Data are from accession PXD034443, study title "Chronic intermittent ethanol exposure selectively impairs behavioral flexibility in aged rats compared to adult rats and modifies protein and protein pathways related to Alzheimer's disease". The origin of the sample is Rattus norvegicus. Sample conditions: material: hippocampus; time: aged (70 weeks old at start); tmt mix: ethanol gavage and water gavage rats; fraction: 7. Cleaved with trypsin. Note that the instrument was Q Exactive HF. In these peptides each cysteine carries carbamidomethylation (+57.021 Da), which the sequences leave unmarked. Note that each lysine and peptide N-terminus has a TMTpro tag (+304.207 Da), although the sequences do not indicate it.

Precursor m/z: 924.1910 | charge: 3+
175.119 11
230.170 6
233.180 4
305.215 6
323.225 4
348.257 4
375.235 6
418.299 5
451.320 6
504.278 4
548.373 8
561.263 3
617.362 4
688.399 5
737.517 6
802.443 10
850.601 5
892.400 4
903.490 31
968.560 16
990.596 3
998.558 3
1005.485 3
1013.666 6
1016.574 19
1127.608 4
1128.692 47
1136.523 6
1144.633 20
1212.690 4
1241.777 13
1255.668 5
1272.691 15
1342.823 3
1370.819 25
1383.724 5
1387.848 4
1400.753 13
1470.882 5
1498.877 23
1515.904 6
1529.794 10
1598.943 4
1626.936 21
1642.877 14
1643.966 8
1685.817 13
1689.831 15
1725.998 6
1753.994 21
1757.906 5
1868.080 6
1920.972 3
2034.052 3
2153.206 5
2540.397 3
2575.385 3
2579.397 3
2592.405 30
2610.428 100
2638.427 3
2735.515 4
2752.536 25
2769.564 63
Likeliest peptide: KLYDIEQQQITNALESIR
Certainty: 99%
Mods: only the fixed ones
Theoretical neutral mass: 2769.5522 Da
Backbone bonds with an ion: 16 of 17
From protein: Lambda-crystallin homolog (Cryl1, Q811X6)
Location: 33-50
Protein's organism: Rattus norvegicus
Termini: one end was not made by the enzyme
Fragment annotation: 175.119 is y1 +R | 375.235 is y3 +SI | 504.278 is y4 +E | 617.362 is y5 +L | 688.399 is y6 +A | 802.443 is y7 +N | 903.490 is y8 +T | 1016.574 is y9 +I | 1144.633 is y10 +Q | 1272.691 is y11 +Q | 1400.753 is y12 +Q | 1529.794 is y13 +E | 1642.877 is y14 +I | 1757.906 is y15 +D | 1920.972 is y16 +Y | 2034.052 is y17 +L | 737.517 is b1 +K | 850.601 is b2 +L | 1013.666 is b3 +Y | 1128.692 is b4 +D | 1241.777 is b5 +I | 1370.819 is b6 +E | 1498.877 is b7 +Q | 1626.936 is b8 +Q | 1868.080 is b10 +QI | 998.558 is y9-H2O | 1127.608 is y10-NH3 | 1255.668 is y11-NH3 | 1383.724 is y12-NH3 | 1342.823 is a6 | 1470.882 is a7 | 1598.943 is a8 | 305.215 is tag ion